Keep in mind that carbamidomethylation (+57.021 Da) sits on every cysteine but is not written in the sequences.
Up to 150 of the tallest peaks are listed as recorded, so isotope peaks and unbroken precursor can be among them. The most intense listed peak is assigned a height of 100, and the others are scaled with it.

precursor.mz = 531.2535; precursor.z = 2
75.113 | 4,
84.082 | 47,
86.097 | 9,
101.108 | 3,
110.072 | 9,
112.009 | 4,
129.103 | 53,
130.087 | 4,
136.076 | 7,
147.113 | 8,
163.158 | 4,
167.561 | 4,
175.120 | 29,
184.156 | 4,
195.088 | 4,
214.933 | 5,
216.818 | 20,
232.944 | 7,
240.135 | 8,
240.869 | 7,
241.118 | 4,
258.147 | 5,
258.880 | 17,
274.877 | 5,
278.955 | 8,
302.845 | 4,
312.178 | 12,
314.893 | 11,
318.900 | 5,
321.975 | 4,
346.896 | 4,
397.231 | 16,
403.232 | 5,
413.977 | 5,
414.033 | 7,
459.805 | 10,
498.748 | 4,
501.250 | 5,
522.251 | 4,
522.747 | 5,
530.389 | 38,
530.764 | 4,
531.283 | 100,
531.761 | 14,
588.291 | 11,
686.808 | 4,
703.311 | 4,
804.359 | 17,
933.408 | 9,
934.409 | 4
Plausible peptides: {"KETDFEHR": "secure"}
Bonds covered: 6 of 7
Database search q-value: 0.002
Protein: ATP-dependent 6-phosphofructokinase, liver type (Pfkl, P12382)
Location: 727-734
Neutral mass: 1060.492 Da
Order taken from the database: F5-E6
Annotation: 175.120 = y1, 312.178 = y2, 588.291 = y4, 703.311 = y5, 804.359 = y6, 933.408 = y7, 258.147 = b2, 240.135 = b2-H2O, 241.118 = b2-NH3, 101.108 = a1, 522.251 = precursor-H2O 2+, 522.747 = precursor-NH3 2+, 84.082 = imm(K-NH3), 110.072 = imm(H), 934.409 = y7 isotope

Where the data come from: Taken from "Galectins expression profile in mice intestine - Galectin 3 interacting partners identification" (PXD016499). Species of origin: Mus musculus. Experimental condition: strain: C57BL/6; material: jejunum enterocytes. Digestion protease: trypsin. Precursors were fragmented using HCD.